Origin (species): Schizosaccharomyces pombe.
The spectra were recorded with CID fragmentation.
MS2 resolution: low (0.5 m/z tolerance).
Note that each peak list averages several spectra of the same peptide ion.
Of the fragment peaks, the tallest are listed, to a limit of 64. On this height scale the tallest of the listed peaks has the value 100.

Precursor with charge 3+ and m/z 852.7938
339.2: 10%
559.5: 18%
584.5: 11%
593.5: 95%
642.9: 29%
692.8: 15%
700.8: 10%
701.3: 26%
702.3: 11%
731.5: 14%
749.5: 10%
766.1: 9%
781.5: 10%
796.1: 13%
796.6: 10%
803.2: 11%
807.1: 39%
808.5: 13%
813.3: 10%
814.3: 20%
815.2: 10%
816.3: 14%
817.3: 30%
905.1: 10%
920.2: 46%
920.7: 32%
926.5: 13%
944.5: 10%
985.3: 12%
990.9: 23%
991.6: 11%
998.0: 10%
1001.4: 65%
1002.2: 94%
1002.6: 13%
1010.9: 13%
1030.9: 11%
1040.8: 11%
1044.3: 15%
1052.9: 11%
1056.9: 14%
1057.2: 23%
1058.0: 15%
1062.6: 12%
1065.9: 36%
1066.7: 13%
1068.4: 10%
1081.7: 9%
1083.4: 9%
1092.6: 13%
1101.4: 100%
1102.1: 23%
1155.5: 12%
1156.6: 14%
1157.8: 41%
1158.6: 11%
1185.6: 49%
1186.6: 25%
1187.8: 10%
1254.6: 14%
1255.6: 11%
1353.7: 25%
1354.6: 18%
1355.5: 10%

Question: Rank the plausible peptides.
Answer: QNIAQYLINDVVPNKDGDLSIVK
How sure: 0.99

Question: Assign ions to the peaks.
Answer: 339.2: b3-NH3; 559.5: y5; 593.5: y11++; 642.9: y12++; 692.8: y13++; 701.3: b6-NH3; 702.3: b6-NH3 isotope; 731.5: y7; 807.1: y15++; 920.2: y17++; 926.5: b8-H2O; 944.5: b8; 1001.4: y18++; 1065.9: y19++; 1101.4: y20++; 1155.5: b10-H2O; 1156.6: b10-NH3 or b21++; 1157.8: y21++; 1185.6: y11; 1186.6: y11 isotope; 1254.6: b11-H2O; 1255.6: b11-H2O isotope; 1353.7: b12-H2O; 1354.6: b12-H2O isotope